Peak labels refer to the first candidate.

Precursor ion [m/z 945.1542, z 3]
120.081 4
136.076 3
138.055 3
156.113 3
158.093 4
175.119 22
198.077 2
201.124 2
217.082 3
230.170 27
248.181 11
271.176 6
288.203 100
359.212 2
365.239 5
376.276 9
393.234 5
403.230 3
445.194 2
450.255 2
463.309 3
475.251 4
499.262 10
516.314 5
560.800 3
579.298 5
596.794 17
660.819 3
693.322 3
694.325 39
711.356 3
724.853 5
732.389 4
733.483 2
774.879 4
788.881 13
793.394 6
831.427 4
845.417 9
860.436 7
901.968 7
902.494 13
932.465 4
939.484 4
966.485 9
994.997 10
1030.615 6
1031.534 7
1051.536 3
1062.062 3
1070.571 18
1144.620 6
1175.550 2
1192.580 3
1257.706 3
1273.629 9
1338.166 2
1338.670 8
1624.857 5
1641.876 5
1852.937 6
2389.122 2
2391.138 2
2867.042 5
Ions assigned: 175.119 [y1 +R]; 288.203 [y2 +I]; 403.230 [y3 +D]; 516.314 [y4 +L]; 732.389 [y6 +SE]; 902.494 [y8 +GI]; 1031.534 [y9 +E]; 1144.620 [y10 +L]; 1257.706 [y11 +L]; 1641.876 [y14 +QQQ]; 1070.571 [y18 2+]; 393.234 [b1 +[TMT6plex]-Y]; 450.255 [b2 +G]; 579.298 [b3 +E]; 694.325 [b4 +D]; 793.394 [b5 +V]; 475.251 [b6 2+ +R]; 1192.580 [b8 +QD]; 596.794 [b8 2+]; 660.819 [b9 2+ +Q]; 724.853 [b10 2+ +Q]; 788.881 [b11 2+ +Q]; 845.417 [b12 2+ +L]; 901.968 [b13 2+ +L]; 966.485 [b14 2+ +E]; 994.997 [b15 2+ +G]; 1051.536 [b16 2+ +I]; 1273.629 [b20 2+]; 158.093 [y1-NH3]; 271.176 [y2-NH3]; 1624.857 [y14-NH3]; 1062.062 [y18-NH3 2+]; 932.465 [b6-NH3]; 1175.550 [b8-NH3]; 365.239 [a1]; 939.484 [precursor-NH3 3+]; 201.124 [int(IS)]; 217.082 [int(SE)]; 445.194 [int(SELD)]; 499.262 [int(DVRQ)]; 136.076 [immonium Y]; 230.170 [cleaved tag]
Suggested sequence: [TMT6plex]-YGEDVRQDQQQLLEGISELDIR
Confidence: 0.99
Modifications: a TMT 6/10/11-plex tag on the N-terminus | Formula: C118[13C]4H198N33[15N]O43 | Calculated mass: 2832.4457 Da | Mass error: -1.7 ppm | Intensity explained: 82% | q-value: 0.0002 | Source protein: TRPM8 channel-associated factor 2 (TCAF2, A6NFQ2) | Residues: 209-230 | Residues the ladder does not order: Q7-D8, S17-E18

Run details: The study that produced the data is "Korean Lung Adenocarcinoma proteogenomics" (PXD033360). Sampled organism(s): Homo sapiens. The sample: material: lung tissue; clinical group: never-smoker lung adenocarcinoma without EGFR or ALK alteration; extract: tryptic peptides, high-pH reversed-phase fraction, global proteome; fraction: 17. Digestion was done with trypsin. Fragmentation was carried out by HCD, with Q Exactive as the instrument.